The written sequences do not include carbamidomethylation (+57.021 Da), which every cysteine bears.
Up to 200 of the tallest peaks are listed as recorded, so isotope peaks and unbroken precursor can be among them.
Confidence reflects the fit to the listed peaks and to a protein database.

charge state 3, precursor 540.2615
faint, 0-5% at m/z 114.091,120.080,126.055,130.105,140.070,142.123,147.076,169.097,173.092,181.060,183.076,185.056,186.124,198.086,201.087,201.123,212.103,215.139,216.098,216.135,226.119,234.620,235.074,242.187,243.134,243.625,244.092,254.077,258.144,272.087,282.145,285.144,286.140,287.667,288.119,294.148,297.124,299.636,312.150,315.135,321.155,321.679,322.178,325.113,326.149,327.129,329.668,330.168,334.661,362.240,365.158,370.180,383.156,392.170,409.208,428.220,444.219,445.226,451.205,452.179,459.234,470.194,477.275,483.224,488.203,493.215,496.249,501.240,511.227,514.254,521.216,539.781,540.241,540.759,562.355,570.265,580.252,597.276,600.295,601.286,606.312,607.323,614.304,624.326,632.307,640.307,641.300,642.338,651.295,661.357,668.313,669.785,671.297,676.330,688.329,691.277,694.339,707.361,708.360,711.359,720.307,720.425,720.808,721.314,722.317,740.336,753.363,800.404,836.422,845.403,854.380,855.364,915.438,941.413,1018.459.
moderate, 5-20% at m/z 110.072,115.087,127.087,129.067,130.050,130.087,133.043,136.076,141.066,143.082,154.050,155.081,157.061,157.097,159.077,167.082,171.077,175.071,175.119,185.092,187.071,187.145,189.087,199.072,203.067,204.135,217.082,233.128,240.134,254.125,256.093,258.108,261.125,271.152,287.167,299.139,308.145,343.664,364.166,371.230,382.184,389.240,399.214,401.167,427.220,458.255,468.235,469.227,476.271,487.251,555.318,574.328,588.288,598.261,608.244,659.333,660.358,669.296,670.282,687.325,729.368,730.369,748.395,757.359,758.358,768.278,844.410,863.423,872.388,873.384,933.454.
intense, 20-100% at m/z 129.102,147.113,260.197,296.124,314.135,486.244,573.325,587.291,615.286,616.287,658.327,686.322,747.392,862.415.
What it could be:
1. NRQSEAADSSPSELK (99%)
Formula: C64H107N21O28; Calculated monoisotopic mass: 1617.7594 Da; Precursor error: +2.0 ppm; Explained intensity: 74%; Backbone bonds with an ion: 13 of 14; Precursor neutral mass: 1617.763 Da; Residues the ladder does not order: N1-R2
Fragment assignments:
615.286 → b5+
573.325 → y5+
686.322 → b6+
129.102 → y1-H2O+
314.135 → int PSE
587.291 → a5+
486.244 → b4+
147.113 → y1+
747.392 → y7+
296.124 → int PSE-H2O
616.287 → b5+ isotope
260.197 → y2+
658.327 → a6+
862.415 → y8+
729.368 → a7+
660.358 → y6+
399.214 → b3+
574.328 → y5+ isotope
427.220 → int PSEL
687.325 → b6+ isotope
476.271 → y4+
757.359 → b7+
287.167 → y5++
872.388 → b8+
271.152 → b2+
130.087 → y1-NH3+
189.087 → int SE-CO
185.092 → int SP
217.082 → int SE
371.230 → y3-H2O+
468.235 → b4-H2O+
254.125 → b2-NH3+
115.087 → int AA-CO
159.077 → int AD-CO
187.071 → int AD
199.072 → int SE-H2O
299.139 → b5-H2O++
167.082 → int SP-H2O
748.395 → y7+ isotope
143.082 → int AA
669.296 → b6-NH3+
863.423 → y8+ isotope
157.097 → int SP-CO
389.240 → y3+
258.108 → int AAD
598.261 → b5-NH3+
873.384 → b8+ isotope
343.664 → b6++
555.318 → y5-H2O+
659.333 → a6+ isotope
175.071 → int SS
933.454 → y9+
758.358 → b7+ isotope
844.410 → y8-H2O+
401.167 → int SPSE
308.145 → b5++
730.369 → a7+ isotope
487.251 → b4+ isotope
382.184 → b3-NH3+
157.061 → int SS-H2O
203.067 → int DS
147.076 → int SS-CO
185.056 → int DS-H2O
330.168 → int SEL
321.679 → y6-H2O++
234.620 → b4-H2O++
941.413 → b9-H2O+
315.135 → int PSE isotope
661.357 → y6+ isotope
215.139 → int EL-CO
688.329 → b6+ 2nd isotope
130.105 → y1-H2O+ isotope
668.313 → b6-H2O+
597.276 → b5-H2O+
287.667 → y5++ isotope
242.187 → y2-H2O+
201.087 → int EA
915.438 → y9-H2O+
243.134 → int EL
198.086 → int QS-H2O
334.661 → b6-H2O++
428.220 → int PSEL isotope
501.240 → int RQSE
477.275 → y4+ isotope
173.092 → int EA-CO
288.119 → int SEA
740.336 → b7-NH3+
299.636 → b5-NH3++
216.098 → int QS
370.180 → b7-H2O++
322.178 → y6-H2O++ isotope
183.076 → int EA-H2O
243.625 → b4++
854.380 → b8-H2O+
855.364 → b8-NH3+

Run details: Sample conditions: run type: standard. Dissociation method: HCD. Origin: chemical peptide synthesis.